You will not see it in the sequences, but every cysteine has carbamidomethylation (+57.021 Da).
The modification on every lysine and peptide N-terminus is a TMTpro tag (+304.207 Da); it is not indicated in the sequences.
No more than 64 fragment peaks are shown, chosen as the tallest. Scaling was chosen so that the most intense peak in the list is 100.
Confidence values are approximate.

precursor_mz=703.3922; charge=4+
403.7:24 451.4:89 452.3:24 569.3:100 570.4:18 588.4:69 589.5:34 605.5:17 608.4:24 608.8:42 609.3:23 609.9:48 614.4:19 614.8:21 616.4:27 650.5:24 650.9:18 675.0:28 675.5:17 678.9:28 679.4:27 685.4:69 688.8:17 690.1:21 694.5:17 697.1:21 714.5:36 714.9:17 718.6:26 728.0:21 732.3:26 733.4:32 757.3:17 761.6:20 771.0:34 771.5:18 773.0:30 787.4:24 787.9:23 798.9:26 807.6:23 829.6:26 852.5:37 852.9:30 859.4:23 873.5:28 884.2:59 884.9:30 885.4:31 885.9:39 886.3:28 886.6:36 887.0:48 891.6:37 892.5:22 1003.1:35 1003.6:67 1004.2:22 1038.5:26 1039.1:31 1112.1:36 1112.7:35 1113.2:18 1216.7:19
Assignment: LPGIVAEGRDDLYVSDAFHK
Match probability: 99%
PTMs: only the fixed ones
Molecular formula: C115[13C]14H202N28[15N]4O37
Theoretical neutral mass: 2809.5260 Da
Precursor error: +4.9 ppm
Cleavages seen: 11 of 19
Precursor neutral mass: 2809.540 Da
Stretches of unproven order: L1-I4, V5-E7, V14-D16
Fragment ions: y1 +K = 451.4, y2 +H = 588.4, y11++ = 807.6, y12++ +R = 885.9, y13+++ +G = 609.9, b4 = 685.4, b11++ = 714.5, b12++ +L = 771.0, b13++ +Y = 852.5, b16++ +VSD = 1003.1, b17++ +A = 1038.5, b18++ +F = 1112.1, y1 isotope = 452.3, y2 isotope = 589.5

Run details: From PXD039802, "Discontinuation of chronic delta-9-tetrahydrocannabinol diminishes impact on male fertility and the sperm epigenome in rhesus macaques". Sample organism: Macaca mulatta. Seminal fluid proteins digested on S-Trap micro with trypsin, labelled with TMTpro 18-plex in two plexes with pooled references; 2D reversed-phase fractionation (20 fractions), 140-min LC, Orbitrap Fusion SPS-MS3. Protein digestion was performed with trypsin. What were the spectra measured on? Orbitrap Fusion. MS2 resolution: low (0.5 m/z tolerance).